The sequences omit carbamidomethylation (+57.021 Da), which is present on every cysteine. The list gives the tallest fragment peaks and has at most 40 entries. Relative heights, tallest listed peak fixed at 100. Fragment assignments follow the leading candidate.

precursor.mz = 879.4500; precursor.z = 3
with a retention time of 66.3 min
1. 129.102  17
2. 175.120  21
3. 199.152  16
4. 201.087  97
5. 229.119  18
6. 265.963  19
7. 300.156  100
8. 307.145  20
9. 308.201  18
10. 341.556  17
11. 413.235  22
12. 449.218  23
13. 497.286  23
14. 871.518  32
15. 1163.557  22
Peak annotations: {"y2 +CK": 307.145, "y4 +AA": 449.218, "y11": 1163.557, "b2 +[Acetyl]-SA": 201.087, "b3 +V": 300.156, "b4 +L": 413.235, "y1-H2O": 129.102, "int DI": 229.119}
Suggested sequence: [Acetyl]-SAVLISSKPGCFIAGADINMLAACK
P(correct): 40%
Precursor neutral mass: 2635.328 Da

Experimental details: Derived from Homo sapiens. Sample conditions: run type: fraction series; material: kidney cortex biopsy, pooled; fraction: gel slice 10. Enzyme used for proteolysis: trypsin. The instrument was Q Exactive HF.